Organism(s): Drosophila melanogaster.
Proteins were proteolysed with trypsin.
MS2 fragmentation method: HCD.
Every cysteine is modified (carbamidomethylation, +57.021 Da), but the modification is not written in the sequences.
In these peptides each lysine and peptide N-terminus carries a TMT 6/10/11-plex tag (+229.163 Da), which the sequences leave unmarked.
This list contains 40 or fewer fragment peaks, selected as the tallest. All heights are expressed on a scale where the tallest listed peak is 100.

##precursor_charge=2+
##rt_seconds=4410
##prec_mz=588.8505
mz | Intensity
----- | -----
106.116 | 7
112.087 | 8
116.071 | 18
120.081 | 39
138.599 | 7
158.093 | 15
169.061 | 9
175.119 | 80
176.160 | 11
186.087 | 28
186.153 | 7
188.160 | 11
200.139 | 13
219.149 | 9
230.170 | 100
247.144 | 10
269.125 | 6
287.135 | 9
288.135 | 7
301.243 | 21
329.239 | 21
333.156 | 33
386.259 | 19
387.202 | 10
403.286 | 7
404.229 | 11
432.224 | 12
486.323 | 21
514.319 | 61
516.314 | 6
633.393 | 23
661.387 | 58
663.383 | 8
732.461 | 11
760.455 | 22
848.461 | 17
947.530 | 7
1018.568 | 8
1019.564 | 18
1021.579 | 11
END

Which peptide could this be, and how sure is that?
VGQFVIER
How sure: 99%
Other contenders: none found

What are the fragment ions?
{"y1 +R": 175.12, "y4 +VIE": 516.31, "y5 +F": 663.38, "y7 +GQ": 848.46, "b1 +V": 329.24, "b2 +G": 386.26, "b3 +Q": 514.32, "b4 +F": 661.39, "b5 +V": 760.46, "y1-NH3": 158.09, "y2-NH3": 287.14, "a1": 301.24, "a3": 486.32, "a4": 633.39, "a5": 732.46, "internal GQ": 186.09, "internal FV-CO": 219.15, "internal FV": 247.14, "internal GQF": 333.16, "internal GQFV": 432.22, "Imm-R-NH3": 112.09, "Imm-F": 120.08, "cleaved tag": 230.17}

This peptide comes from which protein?
Jabba, isoform C (Jabba, B7YZK5), residues 50 to 57 (shared; other genes: 1).

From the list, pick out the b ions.
b1, b2, b3, b4 and b5.

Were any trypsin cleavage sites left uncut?
The peptide contains none.